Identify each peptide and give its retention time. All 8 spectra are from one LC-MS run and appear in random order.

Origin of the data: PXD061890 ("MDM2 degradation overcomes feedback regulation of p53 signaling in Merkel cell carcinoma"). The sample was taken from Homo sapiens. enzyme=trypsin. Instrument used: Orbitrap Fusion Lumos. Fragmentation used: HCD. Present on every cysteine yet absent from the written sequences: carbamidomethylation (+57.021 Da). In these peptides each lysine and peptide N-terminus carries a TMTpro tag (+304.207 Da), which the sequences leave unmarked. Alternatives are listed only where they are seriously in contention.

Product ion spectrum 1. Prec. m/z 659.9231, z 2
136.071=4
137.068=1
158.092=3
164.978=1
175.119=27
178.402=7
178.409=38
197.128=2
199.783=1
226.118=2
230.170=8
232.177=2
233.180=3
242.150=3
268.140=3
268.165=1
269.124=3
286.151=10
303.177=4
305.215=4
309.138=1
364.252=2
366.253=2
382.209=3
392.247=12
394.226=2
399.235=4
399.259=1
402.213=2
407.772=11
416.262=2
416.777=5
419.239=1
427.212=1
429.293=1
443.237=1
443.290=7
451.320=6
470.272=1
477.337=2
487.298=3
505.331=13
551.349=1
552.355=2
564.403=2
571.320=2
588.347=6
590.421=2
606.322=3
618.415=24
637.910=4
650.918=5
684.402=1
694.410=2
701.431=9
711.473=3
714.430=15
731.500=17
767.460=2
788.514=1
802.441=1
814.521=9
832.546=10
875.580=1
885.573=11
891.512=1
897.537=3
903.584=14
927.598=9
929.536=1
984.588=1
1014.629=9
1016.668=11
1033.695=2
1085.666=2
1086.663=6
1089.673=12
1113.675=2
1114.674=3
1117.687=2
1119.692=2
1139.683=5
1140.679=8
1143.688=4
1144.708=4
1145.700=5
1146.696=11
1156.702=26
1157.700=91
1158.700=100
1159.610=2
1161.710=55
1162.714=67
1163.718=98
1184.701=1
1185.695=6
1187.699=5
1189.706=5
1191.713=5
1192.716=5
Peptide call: SLILTALQR, 0.99
Fragment ions: 158.09 (y1-NH3), 175.12 (y1), 286.15 (y2-NH3), 303.18 (y2), 305.22 (whole tag), 364.25 (a1), 392.25 (b1), 399.24 (y3-NH3), 399.26 (ILTA internal), 416.26 (y3), 470.27 (y4-NH3), 477.34 (a2), 487.30 (y4), 505.33 (b2), 571.32 (y5-NH3), 588.35 (y5), 590.42 (a3), 618.42 (b3), 650.92 (precursor-H2O^2+), 684.40 (y6-NH3), 701.43 (y6), 731.50 (b4), 814.52 (y7), 832.55 (b5), 885.57 (b6-H2O), 903.58 (b6), 927.60 (y8), 1016.67 (b7)
tR = 54.0 min

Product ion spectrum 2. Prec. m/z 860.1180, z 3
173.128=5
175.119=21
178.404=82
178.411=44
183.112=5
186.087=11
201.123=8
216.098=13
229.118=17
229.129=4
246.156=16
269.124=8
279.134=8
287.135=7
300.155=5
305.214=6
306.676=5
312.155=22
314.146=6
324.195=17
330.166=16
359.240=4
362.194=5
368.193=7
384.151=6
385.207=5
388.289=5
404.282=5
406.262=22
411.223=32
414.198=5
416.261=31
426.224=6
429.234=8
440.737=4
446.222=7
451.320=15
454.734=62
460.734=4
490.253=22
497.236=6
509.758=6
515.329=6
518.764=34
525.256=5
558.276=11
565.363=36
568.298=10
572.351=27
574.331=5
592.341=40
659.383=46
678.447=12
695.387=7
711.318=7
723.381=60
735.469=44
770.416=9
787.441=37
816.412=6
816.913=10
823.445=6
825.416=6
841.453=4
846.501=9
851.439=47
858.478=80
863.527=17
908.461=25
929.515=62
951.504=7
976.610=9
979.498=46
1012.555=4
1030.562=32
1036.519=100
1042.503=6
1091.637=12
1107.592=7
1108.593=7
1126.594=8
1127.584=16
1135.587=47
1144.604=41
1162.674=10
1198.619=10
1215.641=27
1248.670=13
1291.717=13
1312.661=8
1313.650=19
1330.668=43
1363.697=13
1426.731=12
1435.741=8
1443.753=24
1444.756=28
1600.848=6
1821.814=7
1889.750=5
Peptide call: TWMQGAGVLDANTAAQSGVGLAR, 0.99
Fragment ions: 175.12 (y1), 186.09 (QG internal), 201.12 (LD-CO internal), 216.10 (NT internal), 229.12 (LD internal), 229.13 (y2-NH3), 246.16 (y2), 269.12 (ANT-H2O internal), 287.14 (ANT internal), 300.16 (LDA internal), 305.21 (whole tag), 314.15 (QGAG internal), 359.24 (y3), 385.21 (GVLD internal), 406.26 (b1), 414.20 (LDAN internal), 416.26 (y4), 515.33 (y5), 572.35 (y6), 574.33 (b2-H2O), 592.34 (b2), 659.38 (y7), 695.39 (a3), 723.38 (b3), 770.42 (y8-NH3), 787.44 (y8), 823.45 (a4), 841.45 (y9-NH3), 851.44 (b4), 858.48 (y9), 908.46 (b5), 929.52 (y10), 951.50 (a6), 979.50 (b6), 1012.56 (y11-H2O), 1030.56 (y11), 1036.52 (b7), 1107.59 (a8), 1108.59 (a8 isotope), 1126.59 (y12-H2O), 1127.58 (y12-NH3), 1135.59 (b8), 1144.60 (y12), 1198.62 (y13-NH3), 1215.64 (y13), 1248.67 (b9), 1312.66 (y14-H2O), 1313.65 (y14-NH3), 1330.67 (y14), 1363.70 (b10), 1426.73 (y15-NH3), 1443.75 (y15), 1444.76 (y15 isotope)
tR = 55.9 min

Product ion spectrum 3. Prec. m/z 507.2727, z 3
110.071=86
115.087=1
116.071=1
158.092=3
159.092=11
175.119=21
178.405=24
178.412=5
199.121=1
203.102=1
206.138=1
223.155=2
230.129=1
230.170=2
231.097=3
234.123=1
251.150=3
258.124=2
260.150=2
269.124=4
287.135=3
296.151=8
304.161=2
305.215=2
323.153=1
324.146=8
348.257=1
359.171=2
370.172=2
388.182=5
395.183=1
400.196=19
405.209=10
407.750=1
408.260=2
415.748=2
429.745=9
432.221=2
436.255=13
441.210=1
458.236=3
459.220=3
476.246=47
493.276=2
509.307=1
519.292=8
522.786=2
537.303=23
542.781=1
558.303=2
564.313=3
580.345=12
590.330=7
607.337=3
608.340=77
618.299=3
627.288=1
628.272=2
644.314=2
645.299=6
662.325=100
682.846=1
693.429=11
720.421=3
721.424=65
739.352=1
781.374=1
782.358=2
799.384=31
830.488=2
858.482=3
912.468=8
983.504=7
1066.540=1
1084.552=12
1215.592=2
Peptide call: MTALHWATER, 0.99
Fragment ions: 110.07 (H immonium), 158.09 (y1-NH3), 159.09 (W immonium), 175.12 (y1), 203.10 (TE-CO internal), 223.16 (LH-CO internal), 230.13 (WA-CO internal), 231.10 (TE internal), 251.15 (LH internal), 258.12 (WA internal), 287.14 (y2-NH3), 296.15 (HW-CO internal), 304.16 (y2), 305.22 (whole tag), 323.15 (y5-NH3^2+), 324.15 (HW internal), 359.17 (WAT internal), 388.18 (y3-NH3), 395.18 (HWA internal), 400.20 (y6^2+), 405.21 (y3), 408.26 (a1), 429.75 (b5^2+), 436.26 (b1), 458.24 (y4-H2O), 459.22 (y4-NH3), 476.25 (y4), 509.31 (a2), 519.29 (b2-H2O), 522.79 (b6^2+), 537.30 (b2), 542.78 (y9^2+), 558.30 (b7^2+), 580.35 (a3), 590.33 (b3-H2O), 608.34 (b3), 644.31 (y5-H2O), 645.30 (y5-NH3), 662.33 (y5), 693.43 (a4), 721.42 (b4), 781.37 (y6-H2O), 782.36 (y6-NH3), 799.38 (y6), 830.49 (a5), 858.48 (b5), 912.47 (y7), 983.50 (y8), 1066.54 (y9-H2O), 1084.55 (y9)
tR = 25.7 min

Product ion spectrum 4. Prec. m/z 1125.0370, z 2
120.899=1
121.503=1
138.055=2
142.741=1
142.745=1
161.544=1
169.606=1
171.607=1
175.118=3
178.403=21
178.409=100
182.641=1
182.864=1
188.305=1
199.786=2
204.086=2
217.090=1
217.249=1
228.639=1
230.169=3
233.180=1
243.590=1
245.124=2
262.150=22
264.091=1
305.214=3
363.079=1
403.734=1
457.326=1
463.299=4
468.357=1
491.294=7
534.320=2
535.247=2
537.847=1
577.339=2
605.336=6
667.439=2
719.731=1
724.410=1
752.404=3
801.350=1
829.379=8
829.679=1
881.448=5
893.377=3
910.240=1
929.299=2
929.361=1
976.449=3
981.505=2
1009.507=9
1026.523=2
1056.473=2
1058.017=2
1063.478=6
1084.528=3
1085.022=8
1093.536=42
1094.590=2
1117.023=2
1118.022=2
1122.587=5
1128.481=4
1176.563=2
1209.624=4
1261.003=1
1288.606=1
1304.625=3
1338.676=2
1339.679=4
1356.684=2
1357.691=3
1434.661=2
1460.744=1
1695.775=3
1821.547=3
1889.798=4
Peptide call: WNFEQISFPNM[+15.9949]ASDSR, 0.99
Fragment ions: 175.12 (y1), 245.12 (y2-NH3), 262.15 (y2), 305.21 (whole tag), 463.30 (a1), 491.29 (b1), 535.25 (y5), 577.34 (a2), 605.34 (b2), 724.41 (a3), 752.40 (b3), 829.38 (y8-CH4SO), 881.45 (b4), 893.38 (y8), 976.45 (y9-CH4SO), 981.51 (a5), 1009.51 (b5), 1063.48 (y10-CH4SO), 1094.59 (a6), 1122.59 (b6), 1176.56 (y11-CH4SO), 1209.62 (b7), 1304.63 (y12-CH4SO), 1338.68 (b8-H2O), 1356.68 (b8), 1357.69 (b8 isotope)
tR = 60.8 min

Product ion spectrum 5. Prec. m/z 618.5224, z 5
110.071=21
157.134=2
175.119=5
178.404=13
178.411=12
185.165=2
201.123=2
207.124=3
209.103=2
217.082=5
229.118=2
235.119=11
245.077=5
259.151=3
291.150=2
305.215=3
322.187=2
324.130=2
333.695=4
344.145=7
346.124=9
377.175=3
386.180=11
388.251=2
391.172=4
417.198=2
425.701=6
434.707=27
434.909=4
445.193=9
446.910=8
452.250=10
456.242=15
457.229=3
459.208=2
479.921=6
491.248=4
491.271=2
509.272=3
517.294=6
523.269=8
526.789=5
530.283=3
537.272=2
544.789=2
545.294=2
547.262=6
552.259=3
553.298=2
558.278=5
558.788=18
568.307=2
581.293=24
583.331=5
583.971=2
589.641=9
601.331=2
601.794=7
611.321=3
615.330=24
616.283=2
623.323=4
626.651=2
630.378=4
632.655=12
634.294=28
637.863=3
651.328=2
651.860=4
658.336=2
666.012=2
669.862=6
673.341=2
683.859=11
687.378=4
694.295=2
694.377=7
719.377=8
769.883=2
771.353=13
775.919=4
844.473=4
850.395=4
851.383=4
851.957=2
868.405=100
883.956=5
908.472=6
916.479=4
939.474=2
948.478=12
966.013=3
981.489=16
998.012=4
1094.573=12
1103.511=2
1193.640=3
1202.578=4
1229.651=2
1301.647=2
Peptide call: M[+15.9949]EIVDHALHALTDEVIIPHSGWER, 0.99
Fragment ions: 110.07 (H immonium), 175.12 (y1), 201.12 (EV-CO internal), 207.12 (PH-CO internal), 209.10 (HA internal), 217.08 (TD internal), 229.12 (EV internal), 235.12 (PH internal), 245.08 (DE internal), 305.22 (whole tag), 322.19 (HAL internal), 324.13 (DHA internal), 344.15 (DEV internal), 346.12 (TDE internal), 377.18 (y6-H2O^2+), 386.18 (y6^2+), 425.70 (y7-H2O^2+), 434.71 (y7^2+), 445.19 (TDEV internal), 452.25 (b1), 456.24 (b9^3+), 457.23 (EIVD internal), 459.21 (LTDE internal), 479.92 (b10^3+), 491.25 (y8^2+), 517.29 (b2-CH4SO), 523.27 (b6^2+), 547.26 (y4), 553.30 (a2), 558.79 (b7^2+), 581.29 (b2), 589.64 (b13^3+), 615.33 (b8^2+), 616.28 (y5-H2O), 630.38 (b3-CH4SO), 632.66 (b14^3+), 634.29 (y5), 683.86 (b9^2+), 694.30 (PHSGWE internal), 694.38 (b3), 719.38 (b10^2+), 769.88 (y13^2+), 771.35 (y6), 775.92 (b11^2+), 844.47 (b5-CH4SO), 850.40 (y7-H2O), 851.38 (y7-NH3), 868.41 (y7), 883.96 (b13^2+), 908.47 (b5), 939.47 (b14-H2O^2+), 948.48 (b14^2+), 981.49 (y8), 998.01 (b15^2+), 1094.57 (y9), 1193.64 (y10), 1229.65 (b8)
tR = 82.3 min

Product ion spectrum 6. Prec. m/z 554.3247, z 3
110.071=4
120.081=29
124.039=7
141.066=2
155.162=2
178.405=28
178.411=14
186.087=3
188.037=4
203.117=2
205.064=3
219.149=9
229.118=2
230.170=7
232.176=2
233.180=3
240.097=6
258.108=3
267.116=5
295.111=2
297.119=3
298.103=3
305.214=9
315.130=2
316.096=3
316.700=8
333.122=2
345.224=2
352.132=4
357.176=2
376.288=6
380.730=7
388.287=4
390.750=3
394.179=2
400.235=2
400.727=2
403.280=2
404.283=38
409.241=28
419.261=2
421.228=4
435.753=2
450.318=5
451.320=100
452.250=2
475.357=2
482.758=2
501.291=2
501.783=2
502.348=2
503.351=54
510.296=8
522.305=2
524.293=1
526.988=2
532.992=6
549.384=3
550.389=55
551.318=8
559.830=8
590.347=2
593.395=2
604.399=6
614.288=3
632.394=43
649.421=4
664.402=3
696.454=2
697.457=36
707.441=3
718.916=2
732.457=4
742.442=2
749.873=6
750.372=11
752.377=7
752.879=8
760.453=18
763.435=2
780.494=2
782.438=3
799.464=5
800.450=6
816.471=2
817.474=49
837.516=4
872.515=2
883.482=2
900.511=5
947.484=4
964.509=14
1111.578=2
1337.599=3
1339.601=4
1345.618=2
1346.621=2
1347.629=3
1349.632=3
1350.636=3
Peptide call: VVEQGM[+15.9949]FVK, 0.99
Fragment ions: 120.08 (F immonium), 186.09 (QG internal), 205.06 (GM[+15.9949] internal), 229.12 (VE internal), 240.10 (EQ-H2O internal), 258.11 (EQ internal), 267.12 (M[+15.9949]F-CO internal), 295.11 (M[+15.9949]F internal), 297.12 (EQG-H2O internal), 305.21 (whole tag), 315.13 (EQG internal), 333.12 (QGM[+15.9949] internal), 352.13 (GM[+15.9949]F internal), 357.18 (VEQ internal), 376.29 (a1), 394.18 (M[+15.9949]FV internal), 404.28 (b1), 451.32 (y1), 475.36 (a2), 503.35 (b2), 532.99 (precursor-CH4SO^3+), 550.39 (y2), 604.40 (a3), 632.39 (b3), 697.46 (y3), 732.46 (a4), 742.44 (b4-H2O), 760.45 (b4), 780.49 (y4-CH4SO), 799.46 (b5-H2O), 800.45 (b5-NH3), 817.47 (b5), 837.52 (y5-CH4SO), 900.51 (b6-CH4SO), 947.48 (b6-NH3), 964.51 (b6), 1111.58 (b7)
tR = 25.8 min

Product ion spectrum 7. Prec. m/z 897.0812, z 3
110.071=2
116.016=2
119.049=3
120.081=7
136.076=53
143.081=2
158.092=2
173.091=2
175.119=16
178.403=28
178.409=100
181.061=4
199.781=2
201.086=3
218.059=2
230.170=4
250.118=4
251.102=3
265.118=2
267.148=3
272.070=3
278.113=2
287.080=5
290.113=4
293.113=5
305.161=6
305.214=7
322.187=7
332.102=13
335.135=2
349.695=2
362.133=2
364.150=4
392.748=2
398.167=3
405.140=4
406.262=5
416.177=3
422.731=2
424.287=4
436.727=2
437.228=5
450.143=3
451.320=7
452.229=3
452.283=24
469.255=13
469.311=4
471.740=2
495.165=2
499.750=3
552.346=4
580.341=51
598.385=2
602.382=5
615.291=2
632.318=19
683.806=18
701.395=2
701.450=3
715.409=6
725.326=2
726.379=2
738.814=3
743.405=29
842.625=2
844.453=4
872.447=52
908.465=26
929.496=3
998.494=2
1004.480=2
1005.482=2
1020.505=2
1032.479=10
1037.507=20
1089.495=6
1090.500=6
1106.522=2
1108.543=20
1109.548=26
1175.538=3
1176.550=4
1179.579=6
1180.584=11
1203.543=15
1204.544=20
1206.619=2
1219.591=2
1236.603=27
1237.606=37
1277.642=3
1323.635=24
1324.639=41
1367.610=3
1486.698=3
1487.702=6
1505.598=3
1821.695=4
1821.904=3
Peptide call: FQYECGNYSGAAEYLYFFR, 0.99
Fragment ions: 120.08 (F immonium), 136.08 (Y immonium), 143.08 (AA internal), 158.09 (y1-NH3), 173.09 (AE-CO internal), 175.12 (y1), 201.09 (AE internal), 218.06 (CG internal), 250.12 (NY-CO internal), 251.10 (YS internal), 265.12 (YE-CO internal), 278.11 (NY internal), 293.11 (YE internal), 305.16 (y2-NH3), 305.21 (whole tag), 322.19 (y2), 332.10 (CGN internal), 335.14 (GNY internal), 364.15 (AEY internal), 424.29 (a1), 452.23 (y3-NH3), 452.28 (b1), 469.26 (y3), 495.17 (CGNY internal), 552.35 (a2), 580.34 (b2), 615.29 (y4-NH3), 632.32 (y4), 715.41 (a3), 726.38 (b3-NH3), 743.41 (b3), 844.45 (a4), 872.45 (b4), 908.47 (y6), 1004.48 (a5), 1005.48 (a5 isotope), 1032.48 (b5), 1037.51 (y7), 1089.50 (b6), 1090.50 (b6 isotope), 1108.54 (y8), 1109.55 (y8 isotope), 1175.54 (a7), 1176.55 (a7 isotope), 1179.58 (y9), 1203.54 (b7), 1204.54 (b7 isotope), 1236.60 (y10), 1237.61 (y10 isotope), 1323.64 (y11), 1486.70 (y12)
Probably co-isolated: TPVVTGTGPNFSLGELQGHLAYDLNPASTGLR, charge 4, m/z 897.48; its peaks: 602.38 (b3), 701.40 (y7), 701.45 (b4), 1277.64 (y12)
tR = 82.1 min

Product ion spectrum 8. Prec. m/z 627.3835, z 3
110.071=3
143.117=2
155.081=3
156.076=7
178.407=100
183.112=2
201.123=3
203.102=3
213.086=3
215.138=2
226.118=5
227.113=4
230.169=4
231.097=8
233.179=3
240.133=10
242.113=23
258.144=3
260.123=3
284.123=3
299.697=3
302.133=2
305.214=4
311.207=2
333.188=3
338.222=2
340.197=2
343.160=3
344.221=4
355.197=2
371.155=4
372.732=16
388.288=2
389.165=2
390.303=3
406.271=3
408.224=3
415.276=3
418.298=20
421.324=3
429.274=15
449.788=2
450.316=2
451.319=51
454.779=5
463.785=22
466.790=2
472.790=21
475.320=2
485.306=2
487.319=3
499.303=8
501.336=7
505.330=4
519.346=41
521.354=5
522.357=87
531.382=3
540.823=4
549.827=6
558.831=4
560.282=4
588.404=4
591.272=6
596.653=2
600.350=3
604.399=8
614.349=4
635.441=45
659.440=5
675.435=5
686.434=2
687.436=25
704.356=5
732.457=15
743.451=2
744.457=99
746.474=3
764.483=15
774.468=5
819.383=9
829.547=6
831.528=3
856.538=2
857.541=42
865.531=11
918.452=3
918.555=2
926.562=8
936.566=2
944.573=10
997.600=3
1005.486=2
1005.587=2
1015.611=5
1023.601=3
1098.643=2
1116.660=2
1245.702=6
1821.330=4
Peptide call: LTPAGISATEIAK, 0.99
Fragment ions: 183.11 (IS-H2O internal), 201.12 (IS internal), 203.10 (TE-CO internal), 213.09 (TE-H2O internal), 226.12 (PAG internal), 231.10 (TE internal), 240.13 (GIS-H2O internal), 242.11 (SAT-H2O internal), 258.14 (GIS internal), 260.12 (SAT internal), 284.12 (ATE-H2O internal), 302.13 (ATE internal), 305.21 (whole tag), 389.17 (SATE internal), 390.30 (a1), 418.30 (b1), 451.32 (y1), 501.34 (b2-H2O), 505.33 (y2-NH3), 519.35 (b2), 522.36 (y2), 588.40 (a3), 635.44 (y3), 659.44 (a4), 687.44 (b4), 744.46 (b5), 746.47 (y4-H2O), 764.48 (y4), 829.55 (a6), 857.54 (b6), 865.53 (y5), 918.56 (y6-H2O), 926.56 (b7-H2O), 936.57 (y6), 944.57 (b7), 997.60 (b8-H2O), 1005.59 (y7-H2O), 1015.61 (b8), 1023.60 (y7), 1098.64 (b9-H2O), 1116.66 (b9), 1245.70 (b10)
tR = 47.1 min